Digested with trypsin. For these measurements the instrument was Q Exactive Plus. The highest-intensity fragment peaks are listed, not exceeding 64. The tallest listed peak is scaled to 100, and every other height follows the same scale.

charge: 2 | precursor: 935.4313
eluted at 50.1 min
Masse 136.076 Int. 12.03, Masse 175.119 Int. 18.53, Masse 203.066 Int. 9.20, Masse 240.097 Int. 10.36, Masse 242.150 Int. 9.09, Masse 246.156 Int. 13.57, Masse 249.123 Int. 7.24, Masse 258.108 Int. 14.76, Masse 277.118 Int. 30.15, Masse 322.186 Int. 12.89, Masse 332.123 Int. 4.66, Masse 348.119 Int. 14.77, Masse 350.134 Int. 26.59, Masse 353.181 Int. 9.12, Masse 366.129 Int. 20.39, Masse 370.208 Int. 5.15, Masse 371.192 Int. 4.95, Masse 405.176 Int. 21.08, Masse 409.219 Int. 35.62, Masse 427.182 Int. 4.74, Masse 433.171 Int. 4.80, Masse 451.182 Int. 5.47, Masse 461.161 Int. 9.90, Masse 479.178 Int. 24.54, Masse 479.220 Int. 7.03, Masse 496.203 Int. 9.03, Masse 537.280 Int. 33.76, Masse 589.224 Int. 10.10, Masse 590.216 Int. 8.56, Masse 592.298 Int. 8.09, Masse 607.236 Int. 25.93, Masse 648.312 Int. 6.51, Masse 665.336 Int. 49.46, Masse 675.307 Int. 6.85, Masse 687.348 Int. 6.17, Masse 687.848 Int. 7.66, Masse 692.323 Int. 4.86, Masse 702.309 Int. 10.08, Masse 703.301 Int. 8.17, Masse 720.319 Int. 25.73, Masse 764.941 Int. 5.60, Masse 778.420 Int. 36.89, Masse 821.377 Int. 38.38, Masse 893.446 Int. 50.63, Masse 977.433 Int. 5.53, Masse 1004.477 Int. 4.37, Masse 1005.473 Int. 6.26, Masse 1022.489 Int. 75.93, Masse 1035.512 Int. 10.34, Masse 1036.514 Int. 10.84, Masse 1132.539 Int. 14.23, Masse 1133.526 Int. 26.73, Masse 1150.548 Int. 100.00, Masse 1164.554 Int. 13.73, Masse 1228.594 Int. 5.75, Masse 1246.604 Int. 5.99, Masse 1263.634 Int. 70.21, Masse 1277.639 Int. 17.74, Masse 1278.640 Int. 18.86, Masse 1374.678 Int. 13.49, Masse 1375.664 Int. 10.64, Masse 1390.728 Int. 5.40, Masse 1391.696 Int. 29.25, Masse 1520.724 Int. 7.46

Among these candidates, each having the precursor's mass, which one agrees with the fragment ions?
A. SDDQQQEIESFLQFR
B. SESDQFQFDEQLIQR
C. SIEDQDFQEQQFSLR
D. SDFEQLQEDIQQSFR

Option D. The matched b and y ions number 3 for A, 1 for B, 3 for C and 17 for D.

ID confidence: 99%
Matched peaks: 175.119 [y1], 322.186 [y2], 409.219 [y3], 537.280 [y4], 665.336 [y5], 778.420 [y6], 893.446 [y7], 1022.489 [y8], 1150.548 [y9], 1263.634 [y10], 1391.696 [y11], 1520.724 [y12], 203.066 [b2], 350.134 [b3], 479.178 [b4], 607.236 [b5], 720.319 [b6], 648.312 [y5-NH3], 1004.477 [y8-H2O], 1132.539 [y9-H2O], 1133.526 [y9-NH3], 1246.604 [y10-NH3], 687.348 [y11-H2O²⁺], 332.123 [b3-H2O], 589.224 [b5-H2O], 702.309 [b6-H2O], 451.182 [a4], 692.323 [a6], 240.097 [EQ-H2O internal], 242.150 [QL internal], 249.123 [FE-CO internal], 258.108 [EQ internal], 277.118 [FE internal], 353.181 [EQL-H2O internal], 370.208 [QLQ internal], 371.192 [EQL internal], 405.176 [FEQ internal], 687.848 [y11-H2O²⁺ isotope]